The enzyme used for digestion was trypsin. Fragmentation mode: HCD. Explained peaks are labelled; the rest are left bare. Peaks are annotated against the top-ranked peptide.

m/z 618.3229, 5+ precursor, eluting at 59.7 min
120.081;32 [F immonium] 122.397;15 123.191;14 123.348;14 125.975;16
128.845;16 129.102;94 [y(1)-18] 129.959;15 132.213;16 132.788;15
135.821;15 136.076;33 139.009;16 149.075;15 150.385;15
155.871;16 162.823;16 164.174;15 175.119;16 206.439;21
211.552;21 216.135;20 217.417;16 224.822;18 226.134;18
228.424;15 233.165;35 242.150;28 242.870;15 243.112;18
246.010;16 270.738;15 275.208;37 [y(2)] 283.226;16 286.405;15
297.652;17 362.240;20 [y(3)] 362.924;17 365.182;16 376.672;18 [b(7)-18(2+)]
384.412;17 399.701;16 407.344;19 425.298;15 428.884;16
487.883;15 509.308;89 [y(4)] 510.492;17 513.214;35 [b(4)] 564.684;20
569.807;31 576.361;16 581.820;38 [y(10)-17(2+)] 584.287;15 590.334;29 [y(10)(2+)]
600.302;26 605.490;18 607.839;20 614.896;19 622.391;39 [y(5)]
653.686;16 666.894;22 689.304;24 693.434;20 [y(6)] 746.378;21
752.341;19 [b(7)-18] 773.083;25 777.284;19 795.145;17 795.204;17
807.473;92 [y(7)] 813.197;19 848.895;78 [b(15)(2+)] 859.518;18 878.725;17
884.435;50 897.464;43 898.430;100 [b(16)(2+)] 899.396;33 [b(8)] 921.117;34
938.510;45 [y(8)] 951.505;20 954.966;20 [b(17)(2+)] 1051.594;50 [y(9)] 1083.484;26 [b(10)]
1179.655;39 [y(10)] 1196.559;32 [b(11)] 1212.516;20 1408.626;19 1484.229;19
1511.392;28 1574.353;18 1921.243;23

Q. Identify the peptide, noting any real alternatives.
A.
#1 LM(ox)DHVGTEPSIKEDQVIQLMNAIFSKK (0.99)

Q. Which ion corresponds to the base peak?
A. Ion b(16)(2+) is the peak at m/z 898.430: the first 16 residues (LMDHVGTEPSIKEDQV), charge 2+.

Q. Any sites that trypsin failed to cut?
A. missed=2; after K12 and K26.

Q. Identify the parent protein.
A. Dolichyl-diphosphooligosaccharide--protein glycosyltransferase subunit 2 (RPN2, P04844), residues 218 to 244.